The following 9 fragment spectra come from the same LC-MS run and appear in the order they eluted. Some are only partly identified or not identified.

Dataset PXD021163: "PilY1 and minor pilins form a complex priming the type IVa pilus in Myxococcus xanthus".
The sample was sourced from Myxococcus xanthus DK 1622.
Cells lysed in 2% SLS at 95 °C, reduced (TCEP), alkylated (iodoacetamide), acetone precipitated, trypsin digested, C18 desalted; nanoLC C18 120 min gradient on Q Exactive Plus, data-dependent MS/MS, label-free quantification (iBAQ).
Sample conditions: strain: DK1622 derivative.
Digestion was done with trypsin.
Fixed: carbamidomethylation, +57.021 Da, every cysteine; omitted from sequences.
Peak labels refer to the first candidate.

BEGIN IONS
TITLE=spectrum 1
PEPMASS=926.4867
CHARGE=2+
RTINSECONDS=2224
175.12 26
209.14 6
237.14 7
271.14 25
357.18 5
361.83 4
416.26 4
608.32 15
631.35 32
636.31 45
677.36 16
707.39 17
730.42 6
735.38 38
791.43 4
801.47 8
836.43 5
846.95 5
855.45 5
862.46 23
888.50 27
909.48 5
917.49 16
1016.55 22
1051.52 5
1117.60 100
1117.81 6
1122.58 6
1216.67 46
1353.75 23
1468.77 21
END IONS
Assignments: 175.12: y1; 416.26: y3; 631.35: y5; 730.42: y6; 801.47: y7; 888.50: y8; 1016.55: y9; 1117.60: y10; 1216.67: y11; 1353.75: y12; 677.36: y12 2+; 1468.77: y13; 791.43: y14 2+; 855.45: y15 2+; 271.14: b3; 636.31: b6; 735.38: b7; 836.43: b8; 1051.52: b10; 846.95: y15-NH3 2+; 707.39: a7; 917.49: prec-H2O 2+; 209.14: internal HV-CO; 237.14: internal HV; 357.18: internal QLN(deam)
Best hit: AAQLN(deam)HVTQSAVSQQIR
Chance of being right: 0.98
Competing matches: nothing close
Molecular formula: C77H130N26O27
Precursor error: -0.6 ppm
Order taken from the database: S13-Q14, Q15-I16

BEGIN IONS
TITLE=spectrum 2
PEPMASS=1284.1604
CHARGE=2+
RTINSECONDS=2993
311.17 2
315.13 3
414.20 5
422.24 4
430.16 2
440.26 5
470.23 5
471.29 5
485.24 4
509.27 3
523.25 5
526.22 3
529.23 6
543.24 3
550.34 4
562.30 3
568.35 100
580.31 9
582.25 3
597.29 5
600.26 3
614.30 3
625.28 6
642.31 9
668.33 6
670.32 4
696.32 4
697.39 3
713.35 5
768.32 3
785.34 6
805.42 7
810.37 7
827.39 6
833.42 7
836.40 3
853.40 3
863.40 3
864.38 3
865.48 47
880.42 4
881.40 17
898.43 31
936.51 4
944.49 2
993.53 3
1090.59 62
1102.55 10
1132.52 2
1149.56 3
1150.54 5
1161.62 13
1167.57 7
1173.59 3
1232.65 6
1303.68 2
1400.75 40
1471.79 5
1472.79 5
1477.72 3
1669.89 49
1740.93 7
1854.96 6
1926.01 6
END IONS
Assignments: 471.29: y4; 568.35: y5; 697.39: y6; 865.48: y8; 936.51: y9; 993.53: y10; 1090.59: y11; 1161.62: y12; 1232.65: y13; 1400.75: y15; 1471.79: y16; 1669.89: y18; 1740.93: y19; 1854.96: y20; 1926.01: y21; 543.24: b5; 642.31: b6; 713.35: b7; 827.39: b8; 898.43: b9; 1167.57: b12; 1477.72: b16; 526.22: b5-NH3; 625.28: b6-NH3; 696.32: b7-NH3; 810.37: b8-NH3; 880.42: b9-H2O; 881.40: b9-NH3; 1149.56: b12-H2O; 1150.54: b12-NH3; 311.17: internal APAA; 315.13: internal AEN; 414.20: internal AENV; 422.24: internal PPVQ; 430.16: internal N(deam)AEN; 509.27: internal PTAPAA; 523.25: internal PGAPAE; 1472.79: y16 isotope
Best hit: LN(deam)AENVANAPTAPAAAPGAPAEPPVQK
Chance of being right: 0.85
Competing matches: LNAEN(deam)VANAPTAPAAAPGAPAEPPVQK, 0.10
The site of the modification is ambiguous.
Molecular formula: C112H179N31O38
Precursor error: +1.4 ppm
Order taken from the database: L1-N5, P10-T11, P13-A14, P20-A21, P24-K27

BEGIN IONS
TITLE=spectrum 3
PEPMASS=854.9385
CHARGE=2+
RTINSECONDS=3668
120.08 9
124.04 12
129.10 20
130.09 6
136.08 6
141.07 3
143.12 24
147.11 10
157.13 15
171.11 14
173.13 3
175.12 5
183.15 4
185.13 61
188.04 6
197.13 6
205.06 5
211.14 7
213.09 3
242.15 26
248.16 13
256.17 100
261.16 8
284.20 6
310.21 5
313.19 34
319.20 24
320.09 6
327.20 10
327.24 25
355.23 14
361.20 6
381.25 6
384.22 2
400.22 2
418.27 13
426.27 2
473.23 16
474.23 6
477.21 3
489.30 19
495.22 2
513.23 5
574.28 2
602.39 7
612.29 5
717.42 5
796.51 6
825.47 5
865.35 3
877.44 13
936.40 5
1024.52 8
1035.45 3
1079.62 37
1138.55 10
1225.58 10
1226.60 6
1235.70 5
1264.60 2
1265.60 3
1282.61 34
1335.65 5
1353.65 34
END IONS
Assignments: 147.11: y1; 248.16: y2; 319.20: y3; 418.27: y4; 489.30: y5; 602.39: y6; 717.42: y7; 877.44: y8; 1024.52: y9; 1138.55: y10; 1225.58: y11; 1282.61: y12; 1353.65: y13; 185.13: b2; 256.17: b3; 355.23: b4; 426.27: b5; 129.10: y1-H2O; 130.09: y1-NH3; 1264.60: y12-H2O; 1335.65: y13-H2O; 157.13: a2; 327.24: a4; 143.12: internal AV-CO; 171.11: internal AV; 242.15: internal AAV; 284.20: internal IAV; 313.19: internal AAVA; 120.08: F immonium; 1265.60: y12-H2O isotope
Best hit: IAAVAGSNFCDIAVATK selected as M+1
Chance of being right: 0.99
Competing matches: nothing close
Molecular formula: C74H122N20O24S
Order taken from the database: I1-A2

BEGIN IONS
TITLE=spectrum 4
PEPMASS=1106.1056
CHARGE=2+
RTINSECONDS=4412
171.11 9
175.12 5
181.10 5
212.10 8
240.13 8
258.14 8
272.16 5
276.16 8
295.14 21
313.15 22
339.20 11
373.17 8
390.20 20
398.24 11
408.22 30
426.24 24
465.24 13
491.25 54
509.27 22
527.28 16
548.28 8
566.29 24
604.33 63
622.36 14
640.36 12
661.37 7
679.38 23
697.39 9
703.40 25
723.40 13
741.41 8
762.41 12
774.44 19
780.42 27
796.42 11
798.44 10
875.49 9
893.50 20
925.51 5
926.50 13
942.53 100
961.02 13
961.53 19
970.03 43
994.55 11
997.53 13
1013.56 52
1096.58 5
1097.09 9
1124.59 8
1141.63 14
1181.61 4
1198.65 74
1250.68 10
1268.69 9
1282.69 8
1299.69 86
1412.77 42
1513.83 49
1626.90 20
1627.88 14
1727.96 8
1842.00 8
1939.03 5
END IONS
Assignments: 276.16: y2; 390.20: y3; 491.25: y4; 604.33: y5; 703.40: y6; 774.44: y7; 942.53: y9; 1013.56: y10; 1141.63: y11; 1198.65: y12; 1299.69: y13; 1412.77: y14; 1513.83: y15; 1626.90: y16; 1727.96: y17; 1842.00: y19; 970.03: y20 2+; 171.11: b2; 272.16: b3; 426.24: b5; 697.39: b8; 798.44: b9; 1268.69: b14; 258.14: y2-H2O; 373.17: y3-NH3; 925.51: y9-NH3; 1124.59: y11-NH3; 1181.61: y12-NH3; 961.02: y20-H2O 2+; 408.22: b5-H2O; 465.24: b6-H2O; 566.29: b7-H2O; 679.38: b8-H2O; 780.42: b9-H2O; 893.50: b10-H2O; 994.55: b11-H2O; 1250.68: b14-H2O; 398.24: a5; 1097.09: prec-NH3 2+; 212.10: internal PGG; 240.13: internal APA; 313.15: internal GTPG; 339.20: internal PAAV; 527.28: internal PGGTLT; 961.53: y20-H2O 2+ isotope
Best hit: LGTPGGTLTLTGQAPAAVLTNEK selected as M+1
Chance of being right: 0.99
Competing matches: nothing close
Molecular formula: C96H164N26O33
Order taken from the database: L1-G2, P15-A16, E22-K23

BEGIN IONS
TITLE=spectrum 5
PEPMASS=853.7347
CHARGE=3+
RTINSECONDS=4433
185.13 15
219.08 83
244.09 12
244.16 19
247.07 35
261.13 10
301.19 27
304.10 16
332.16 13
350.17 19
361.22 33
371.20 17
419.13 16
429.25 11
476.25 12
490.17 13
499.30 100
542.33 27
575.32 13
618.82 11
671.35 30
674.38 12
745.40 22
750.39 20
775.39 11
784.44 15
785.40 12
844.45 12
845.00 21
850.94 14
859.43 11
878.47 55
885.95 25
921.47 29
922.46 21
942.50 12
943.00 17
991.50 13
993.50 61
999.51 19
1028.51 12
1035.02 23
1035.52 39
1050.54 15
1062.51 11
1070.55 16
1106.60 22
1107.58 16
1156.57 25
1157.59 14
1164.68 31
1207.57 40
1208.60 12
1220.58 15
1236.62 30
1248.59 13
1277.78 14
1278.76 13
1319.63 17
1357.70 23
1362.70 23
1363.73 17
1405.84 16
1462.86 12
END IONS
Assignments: 361.22: y3; 476.25: y4; 575.32: y5; 674.38: y6; 878.47: y8; 993.50: y9; 1106.60: y10; 1362.70: y13; 750.39: y14 2+; 885.95: y17 2+; 942.50: y18 2+; 999.51: y19 2+; 1035.02: y20 2+; 1070.55: y21 2+; 1156.57: y23 2+; 247.07: b2; 304.10: b3; 419.13: b4; 490.17: b5; 219.08: a2; 244.09: internal GDA; 943.00: y18 2+ isotope; 1035.52: y20 2+ isotope
Best hit: DMGDAANLAAEHGAQLDGFVVDVSR selected as M+1
Chance of being right: 0.98
Competing matches: nothing close
Molecular formula: C107H168N32O39S
Order taken from the database: D1-M2, A9-E11, G13-Q15, G18-F19, V23-R25

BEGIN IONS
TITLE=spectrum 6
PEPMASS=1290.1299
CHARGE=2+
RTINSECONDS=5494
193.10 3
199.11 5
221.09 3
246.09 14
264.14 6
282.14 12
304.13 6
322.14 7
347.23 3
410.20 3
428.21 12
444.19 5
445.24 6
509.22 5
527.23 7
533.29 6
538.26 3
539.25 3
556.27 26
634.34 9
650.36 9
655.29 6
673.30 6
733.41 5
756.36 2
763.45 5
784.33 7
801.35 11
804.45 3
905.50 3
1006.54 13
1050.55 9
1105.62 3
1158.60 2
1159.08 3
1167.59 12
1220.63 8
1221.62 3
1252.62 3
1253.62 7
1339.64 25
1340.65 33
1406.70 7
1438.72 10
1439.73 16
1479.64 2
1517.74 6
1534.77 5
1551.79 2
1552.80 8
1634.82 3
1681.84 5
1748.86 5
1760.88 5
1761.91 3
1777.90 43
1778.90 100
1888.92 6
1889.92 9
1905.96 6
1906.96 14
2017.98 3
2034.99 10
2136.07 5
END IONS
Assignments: 650.36: y5; 763.45: y6; 1050.55: y9; 1252.62: y11; 1339.64: y12; 1438.72: y13; 1551.79: y14; 1777.90: y16; 1905.96: y17; 246.09: b2; 444.19: b4; 673.30: b6; 801.35: b7; 1534.77: y14-NH3; 1760.88: y16-NH3; 1888.92: y17-NH3; 527.23: b5-H2O; 655.29: b6-H2O; 784.33: b7-NH3; 428.21: internal PTTQ; 556.27: internal PTTQQ; 1253.62: y11 isotope; 1340.65: y12 isotope; 1439.73: y13 isotope; 1552.80: y14 isotope; 1778.90: y16 isotope; 1889.92: y17-NH3 isotope; 1906.96: y17 isotope
Best hit: MNPTTQQPELVSSDASEISQFLR selected as M+1
Chance of being right: 0.95
Competing matches: nothing close
Molecular formula: C109H176N30O40S
Order taken from the database: M1-N2, P3-T4, T5-Q6, P8-E9, S13-D14, A15-E17, S19-R23

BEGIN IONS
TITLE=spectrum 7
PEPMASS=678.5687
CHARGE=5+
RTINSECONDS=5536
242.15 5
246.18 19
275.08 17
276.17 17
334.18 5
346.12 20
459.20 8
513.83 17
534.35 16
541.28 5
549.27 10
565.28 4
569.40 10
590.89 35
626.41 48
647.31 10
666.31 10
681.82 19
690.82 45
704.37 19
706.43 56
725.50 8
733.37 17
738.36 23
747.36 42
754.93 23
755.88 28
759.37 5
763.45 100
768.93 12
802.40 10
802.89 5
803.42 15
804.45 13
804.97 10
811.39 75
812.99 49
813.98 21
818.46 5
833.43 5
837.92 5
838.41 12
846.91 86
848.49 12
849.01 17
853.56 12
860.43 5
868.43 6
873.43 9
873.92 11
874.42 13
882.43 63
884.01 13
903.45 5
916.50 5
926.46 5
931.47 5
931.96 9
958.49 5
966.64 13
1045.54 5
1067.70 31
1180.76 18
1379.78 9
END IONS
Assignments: 246.18: y2; 569.40: y5; 725.50: y6; 853.56: y7; 966.64: y8; 1067.70: y9; 534.35: y9 2+; 590.89: y10 2+; 626.41: y11 2+; 706.43: y12 2+; 763.45: y13 2+; 812.99: y14 2+; 848.49: y15 2+; 884.01: y16 2+; 276.17: b2; 549.27: b5; 926.46: b8; 647.31: b11 2+; 690.82: b12 2+; 747.36: b13 2+; 811.39: b14 2+; 541.28: b14 3+; 846.91: b15 2+; 882.43: b16 2+; 931.96: b17 2+; 754.93: y13-NH3 2+; 681.82: b12-H2O 2+; 738.36: b13-H2O 2+; 802.40: b14-H2O 2+; 802.89: b14-NH3 2+; 837.92: b15-H2O 2+; 838.41: b15-NH3 2+; 873.43: b16-H2O 2+; 873.92: b16-NH3 2+; 242.15: internal LQ; 275.08: internal NC; 346.12: internal NCA; 459.20: internal NCAL; 874.42: b16-NH3 2+ isotope
Best hit: FKGTDTYLTHESLQAAVNCALTLQRPLLVK selected as M+1
Chance of being right: 0.99
Competing matches: nothing close
Molecular formula: C151H247N41O45S
Order taken from the database: F1-K2, G3-D5, T6-L8, T9-E11, P26-L28, V29-K30

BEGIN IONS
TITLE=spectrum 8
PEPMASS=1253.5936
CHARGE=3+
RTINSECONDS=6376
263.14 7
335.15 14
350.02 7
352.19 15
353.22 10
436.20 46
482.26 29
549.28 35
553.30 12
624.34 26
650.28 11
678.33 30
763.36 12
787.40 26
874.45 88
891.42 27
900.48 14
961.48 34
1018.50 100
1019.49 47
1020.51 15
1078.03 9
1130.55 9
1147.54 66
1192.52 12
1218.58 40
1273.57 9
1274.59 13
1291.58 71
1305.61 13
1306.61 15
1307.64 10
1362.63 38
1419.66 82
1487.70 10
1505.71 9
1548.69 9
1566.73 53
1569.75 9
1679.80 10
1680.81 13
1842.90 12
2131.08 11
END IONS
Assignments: 335.15: y2; 436.20: y3; 549.28: y4; 678.33: y5; 874.45: y7; 961.48: y8; 1018.50: y9; 1147.54: y10; 1218.58: y11; 1305.61: y12; 1362.63: y13; 1419.66: y14; 1566.73: y15; 1679.80: y16; 1842.90: y17; 650.28: b6; 763.36: b7; 891.42: b8; 1192.52: b11; 1291.58: b12; 1487.70: b14; 1548.69: y15-H2O; 1273.57: b12-H2O; 482.26: internal PVGVE; 553.30: internal PVGVEA; 1306.61: y12 isotope; 1680.81: y16 isotope
Best hit: TEQAGYLQGDEVPVGVEAAYLFGGSAEGSPVELTCR selected as M+2
Chance of being right: 0.99
Competing matches: nothing close
Molecular formula: C163H250N42O58S
Order taken from the database: T1-Y6, G9-E11, P13-V14, G15-A19, P30-V31, C35-R36

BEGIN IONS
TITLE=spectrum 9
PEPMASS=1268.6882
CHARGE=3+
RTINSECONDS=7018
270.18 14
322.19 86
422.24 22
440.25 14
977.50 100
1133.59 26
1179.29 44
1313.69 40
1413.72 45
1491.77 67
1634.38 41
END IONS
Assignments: 322.19: y2; 977.50: y9; 1133.59: y11; 1313.69: y26 2+; 1413.72: y28 2+; 1491.77: y30 2+; 270.18: b3; 440.25: internal PGLAT
Best hit: GLVPGLATLGVEAPVN(deam)AAGVSGQIVYHVGVPVGTSVDFR
Chance of being right: 0.45
Competing matches: nothing close